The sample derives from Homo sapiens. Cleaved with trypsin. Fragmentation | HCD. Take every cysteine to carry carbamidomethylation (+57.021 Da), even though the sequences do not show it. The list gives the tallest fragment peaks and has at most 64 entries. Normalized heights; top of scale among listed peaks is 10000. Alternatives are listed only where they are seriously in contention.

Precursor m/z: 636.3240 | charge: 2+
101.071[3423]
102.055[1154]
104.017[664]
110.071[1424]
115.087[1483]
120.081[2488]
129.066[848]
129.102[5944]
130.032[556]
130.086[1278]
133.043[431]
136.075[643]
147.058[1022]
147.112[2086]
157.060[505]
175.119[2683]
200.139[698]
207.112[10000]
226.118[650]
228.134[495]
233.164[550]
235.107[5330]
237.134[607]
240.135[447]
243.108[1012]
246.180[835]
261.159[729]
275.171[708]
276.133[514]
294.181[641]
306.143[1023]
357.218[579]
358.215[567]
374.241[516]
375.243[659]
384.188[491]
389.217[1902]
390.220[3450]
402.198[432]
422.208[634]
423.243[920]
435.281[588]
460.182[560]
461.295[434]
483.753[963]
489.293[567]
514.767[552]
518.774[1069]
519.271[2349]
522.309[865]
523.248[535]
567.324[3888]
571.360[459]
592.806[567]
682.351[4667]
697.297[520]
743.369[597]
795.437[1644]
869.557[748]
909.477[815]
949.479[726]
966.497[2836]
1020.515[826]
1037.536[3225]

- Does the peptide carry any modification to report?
  Yes, deamidation on N7.

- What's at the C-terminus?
  R, that is, arginine.

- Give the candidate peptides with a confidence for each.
  SFAGNLN(deam)TYKR
Estimated confidence: very high

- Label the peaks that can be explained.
  101.07 is AG-CO internal; 120.08 is imm F; 129.07 is AG internal; 136.08 is imm Y; 175.12 is y1; 200.14 is NL-CO internal; 207.11 is a2; 228.13 is NL internal; 235.11 is b2; 243.11 is AGN internal; 276.13 is FAG internal; 306.14 is b3; 389.22 is y6-H2O(2+); 460.18 is b5-NH3; 483.75 is y8(2+); 519.27 is y9(2+); 567.32 is y4; 592.81 is y10(2+); 682.35 is y5; 795.44 is y6; 909.48 is y7; 949.48 is y8-NH3; 966.50 is y8; 1020.52 is y9-NH3; 1037.54 is y9

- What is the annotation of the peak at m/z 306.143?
  At m/z 306.143 the ion is b3, which denotes the first 3 residues (SFA), charge 1+.

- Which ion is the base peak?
  The m/z 207.112 peak is a2, meaning the first 2 residues (SF), charge 1+, minus CO.

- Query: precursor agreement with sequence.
  Calculated m/z: 636.3226; error: +2.2 ppm.